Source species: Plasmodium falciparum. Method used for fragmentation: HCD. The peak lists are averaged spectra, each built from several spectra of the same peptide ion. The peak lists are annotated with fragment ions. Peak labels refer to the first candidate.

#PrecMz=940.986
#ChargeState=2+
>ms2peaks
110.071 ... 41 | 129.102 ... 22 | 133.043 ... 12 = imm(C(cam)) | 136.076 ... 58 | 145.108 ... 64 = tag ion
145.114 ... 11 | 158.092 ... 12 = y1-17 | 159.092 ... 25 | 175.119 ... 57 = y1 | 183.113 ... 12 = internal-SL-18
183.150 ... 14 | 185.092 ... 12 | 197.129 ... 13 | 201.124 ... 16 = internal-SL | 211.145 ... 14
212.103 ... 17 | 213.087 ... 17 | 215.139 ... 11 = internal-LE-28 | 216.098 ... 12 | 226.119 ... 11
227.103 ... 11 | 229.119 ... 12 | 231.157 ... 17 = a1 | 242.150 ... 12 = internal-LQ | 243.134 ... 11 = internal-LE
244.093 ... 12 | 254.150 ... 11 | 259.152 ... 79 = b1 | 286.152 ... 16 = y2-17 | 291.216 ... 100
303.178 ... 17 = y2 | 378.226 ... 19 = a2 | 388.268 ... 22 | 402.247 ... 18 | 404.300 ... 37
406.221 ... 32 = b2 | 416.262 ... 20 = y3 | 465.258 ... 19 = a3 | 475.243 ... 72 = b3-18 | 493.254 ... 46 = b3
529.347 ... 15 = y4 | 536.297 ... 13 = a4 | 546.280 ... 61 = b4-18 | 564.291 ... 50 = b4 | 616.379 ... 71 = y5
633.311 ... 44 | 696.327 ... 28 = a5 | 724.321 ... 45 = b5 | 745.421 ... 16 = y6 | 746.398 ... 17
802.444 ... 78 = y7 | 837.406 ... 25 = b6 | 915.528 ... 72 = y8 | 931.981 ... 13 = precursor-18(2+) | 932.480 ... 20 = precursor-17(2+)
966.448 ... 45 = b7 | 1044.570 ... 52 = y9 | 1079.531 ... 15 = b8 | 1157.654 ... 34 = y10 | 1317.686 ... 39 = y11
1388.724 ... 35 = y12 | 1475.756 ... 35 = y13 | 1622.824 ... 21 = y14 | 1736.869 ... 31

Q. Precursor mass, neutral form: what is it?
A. Evaluating 2 × (m/z − 1.00728) gives 1879.957 Da.

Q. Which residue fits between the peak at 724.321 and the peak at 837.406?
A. The step is 113.085; leucine or isoleucine (L/I) has residue mass 113.084 and matches it.

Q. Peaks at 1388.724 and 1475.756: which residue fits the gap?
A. The gap equals 87.032 and corresponds to serine (S), which has a residue mass of 87.032.

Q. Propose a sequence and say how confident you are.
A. (itraq4)-NFSAC(cam)LELGESLLQR 99%

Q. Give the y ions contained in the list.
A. y1, y2, y3, y4, y5, y6, y7, y8, y9, y10, y11, y12, y13 and y14.